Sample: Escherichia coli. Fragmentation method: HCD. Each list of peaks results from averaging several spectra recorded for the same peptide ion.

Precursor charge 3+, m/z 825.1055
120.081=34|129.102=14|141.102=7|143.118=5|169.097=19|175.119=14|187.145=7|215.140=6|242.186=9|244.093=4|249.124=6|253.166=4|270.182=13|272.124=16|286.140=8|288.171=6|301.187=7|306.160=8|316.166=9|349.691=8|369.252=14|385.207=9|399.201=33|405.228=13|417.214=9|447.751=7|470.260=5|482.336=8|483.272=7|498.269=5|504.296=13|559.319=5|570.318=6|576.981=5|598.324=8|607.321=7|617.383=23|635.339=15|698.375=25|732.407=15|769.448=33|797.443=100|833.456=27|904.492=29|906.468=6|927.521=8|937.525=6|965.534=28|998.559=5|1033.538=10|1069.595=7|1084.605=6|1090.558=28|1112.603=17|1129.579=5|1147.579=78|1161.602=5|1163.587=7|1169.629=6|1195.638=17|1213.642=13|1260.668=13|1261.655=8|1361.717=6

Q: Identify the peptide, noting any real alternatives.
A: (cam)-LRGWQVPAFTLGGEATDIVVMR - confident

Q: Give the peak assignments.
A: imm. F = 120.081, internal-PA-CO = 141.102, a1 = 143.118, internal-PA = 169.097, y1 = 175.119, internal-TL-CO = 187.145, internal-TL = 215.140, internal-GGE = 244.093, internal-FT = 249.124, y2 = 306.160, internal-PAF = 316.166, b5^2 = 349.691, y3 = 405.228, internal-PAFT = 417.214, b7^2 = 447.751, b8^2 = 483.272, y4 = 504.296, b4 = 570.318, b10-H2O^2 = 598.324, y5 = 617.383, b5 = 698.375, y6 = 732.407, a6 = 769.448, b6 = 797.443, y7 = 833.456, y8 = 904.492, a8 = 937.525, b8 = 965.534, y9 = 1033.538, a9 = 1084.605, y10 = 1090.558, b9 = 1112.603, y11-H2O = 1129.579, y11 = 1147.579, b10-H2O = 1195.638, b10 = 1213.642, y12 = 1260.668, y12 isotope = 1261.655, y13 = 1361.717